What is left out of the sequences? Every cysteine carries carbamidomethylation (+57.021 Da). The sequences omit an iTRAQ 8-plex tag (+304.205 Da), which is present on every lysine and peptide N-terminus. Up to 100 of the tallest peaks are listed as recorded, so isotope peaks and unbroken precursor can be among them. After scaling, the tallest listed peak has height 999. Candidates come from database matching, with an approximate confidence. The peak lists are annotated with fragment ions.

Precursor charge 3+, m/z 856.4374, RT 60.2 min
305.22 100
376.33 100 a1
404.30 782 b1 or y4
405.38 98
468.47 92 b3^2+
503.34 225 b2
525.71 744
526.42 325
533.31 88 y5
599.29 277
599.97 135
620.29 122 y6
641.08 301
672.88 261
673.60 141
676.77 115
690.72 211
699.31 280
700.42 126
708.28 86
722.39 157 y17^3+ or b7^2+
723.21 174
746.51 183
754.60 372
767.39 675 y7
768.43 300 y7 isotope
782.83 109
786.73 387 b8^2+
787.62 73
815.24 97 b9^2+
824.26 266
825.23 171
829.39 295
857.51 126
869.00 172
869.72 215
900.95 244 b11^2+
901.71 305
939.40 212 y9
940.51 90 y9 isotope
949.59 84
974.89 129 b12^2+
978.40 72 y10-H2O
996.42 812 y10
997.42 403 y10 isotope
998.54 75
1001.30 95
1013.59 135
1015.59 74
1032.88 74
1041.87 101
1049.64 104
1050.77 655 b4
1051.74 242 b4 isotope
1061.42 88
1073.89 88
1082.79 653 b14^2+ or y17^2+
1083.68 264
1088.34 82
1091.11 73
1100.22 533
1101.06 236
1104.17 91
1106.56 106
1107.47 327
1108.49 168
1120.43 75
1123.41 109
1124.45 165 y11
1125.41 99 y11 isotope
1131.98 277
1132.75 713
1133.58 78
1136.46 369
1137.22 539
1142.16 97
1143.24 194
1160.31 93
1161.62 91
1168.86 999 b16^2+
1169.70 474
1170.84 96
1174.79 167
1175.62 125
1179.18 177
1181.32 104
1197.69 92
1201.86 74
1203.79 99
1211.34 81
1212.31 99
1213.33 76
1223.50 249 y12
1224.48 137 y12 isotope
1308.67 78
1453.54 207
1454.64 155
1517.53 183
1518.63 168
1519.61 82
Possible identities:
- VVKDFM[+15.9949]VQGGDFSEGN[+0.9840]GR (high)
PTMs: oxidation on M6 and deamidation on N16; Theoretical neutral mass: 2566.2947 Da; Mass error: -1.7 ppm; Share of listed intensity explained: 38%; Cleavages seen: 11 of 17; Protein match: Peptidyl-prolyl cis-trans isomerase G (Ppig, O55035); Protein positions: 68-85; Neutral mass: 2566.290 Da; Stretches of unproven order: V1-V2, F5-M6, G10-D11, E14-N16, G17-R18

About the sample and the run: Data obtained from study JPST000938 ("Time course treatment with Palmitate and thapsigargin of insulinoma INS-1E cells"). Species of origin: Rattus rattus. Experimental condition: material: INS-1E insulinoma cells; strain: INS-1E. Proteins were subjected to digestion with trypsin. The measurements used LTQ Orbitrap Velos as the mass spectrometer and CID for fragmentation. Fragment m/z values are accurate only to about 0.5.